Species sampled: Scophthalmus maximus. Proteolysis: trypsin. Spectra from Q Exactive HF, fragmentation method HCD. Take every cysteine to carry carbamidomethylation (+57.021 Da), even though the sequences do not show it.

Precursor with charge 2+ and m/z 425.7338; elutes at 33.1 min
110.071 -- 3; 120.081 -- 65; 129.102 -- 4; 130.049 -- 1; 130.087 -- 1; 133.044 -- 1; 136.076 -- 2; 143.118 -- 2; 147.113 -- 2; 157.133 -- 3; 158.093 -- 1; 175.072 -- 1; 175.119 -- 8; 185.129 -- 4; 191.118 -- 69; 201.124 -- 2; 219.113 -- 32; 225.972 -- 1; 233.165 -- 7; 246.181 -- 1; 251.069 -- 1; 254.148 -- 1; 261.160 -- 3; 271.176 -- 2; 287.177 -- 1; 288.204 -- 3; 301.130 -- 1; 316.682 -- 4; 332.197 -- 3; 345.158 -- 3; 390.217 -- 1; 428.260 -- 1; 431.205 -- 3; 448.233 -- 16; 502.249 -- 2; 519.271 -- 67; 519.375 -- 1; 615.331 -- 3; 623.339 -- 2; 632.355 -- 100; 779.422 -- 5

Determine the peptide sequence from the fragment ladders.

Precursor: m/z 425.7338; charge: 2+; neutral mass: 849.453 Da.

y ions: C-terminus first, starting mass water plus a proton (19.018):
y1 175.119: +156.101 = R
y2 288.204: +113.085 = L/I
y3 448.233: +160.029 = C(+57.02)
y4 519.271: +71.038 = A
y5 632.355: +113.084 = L/I
y6 779.422: +147.067 = F
Remainder from the last y ion to MH+: 71.04 = A

Beginning at a proton (1.007), read the b ions from the N-terminus:
b2 219.113: +218.106 = a gap, perhaps A + F
b3 332.197: +113.084 = L/I

Matched to AFLACLR, 849.453 Da calc. Telling L from I takes more than these masses.

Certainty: 99%
Labelled peaks:
  120.081 immonium F
  133.044 immonium C(cam)
  157.133 int LA-CO
  158.093 y1-NH3
  175.119 y1
  185.129 int LA
  191.118 a2
  219.113 b2
  233.165 int FL-CO
  261.160 int FL
  271.176 y2-NH3
  288.204 y2
  316.682 y5++
  332.197 b3
  345.158 int LAC
  390.217 y6++
  431.205 y3-NH3
  448.233 y3
  502.249 y4-NH3
  519.271 y4
  615.331 y5-NH3
  632.355 y5
  779.422 y6